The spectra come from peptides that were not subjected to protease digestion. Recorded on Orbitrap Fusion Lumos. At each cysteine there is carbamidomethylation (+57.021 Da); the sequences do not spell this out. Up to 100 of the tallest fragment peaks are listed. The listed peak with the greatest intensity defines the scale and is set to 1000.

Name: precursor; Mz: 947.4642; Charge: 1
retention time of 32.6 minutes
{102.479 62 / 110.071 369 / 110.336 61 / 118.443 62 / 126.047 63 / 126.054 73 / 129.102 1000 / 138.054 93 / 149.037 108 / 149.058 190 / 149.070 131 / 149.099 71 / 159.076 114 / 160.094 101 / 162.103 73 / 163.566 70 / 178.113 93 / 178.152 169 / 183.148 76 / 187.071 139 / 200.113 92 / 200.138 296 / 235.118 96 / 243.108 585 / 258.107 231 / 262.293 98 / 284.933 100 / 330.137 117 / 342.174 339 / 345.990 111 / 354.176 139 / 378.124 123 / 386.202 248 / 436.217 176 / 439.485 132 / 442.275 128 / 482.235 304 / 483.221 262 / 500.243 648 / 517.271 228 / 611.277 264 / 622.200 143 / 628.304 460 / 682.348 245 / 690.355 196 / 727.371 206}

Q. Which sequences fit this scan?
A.
1. DAAKNQVAM (99%)

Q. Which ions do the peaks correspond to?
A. 690.355 y6; 187.071 b2; 258.107 b3; 386.202 b4; 500.243 b5; 628.304 b6; 727.371 b7; 482.235 b5-H2O; 483.221 b5-NH3; 611.277 b6-NH3; 159.076 a2; 342.174 NQV internal

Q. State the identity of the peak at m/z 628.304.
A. You are looking at b6 at m/z 628.304, which corresponds to the first 6 residues (DAAKNQ), charge 1+.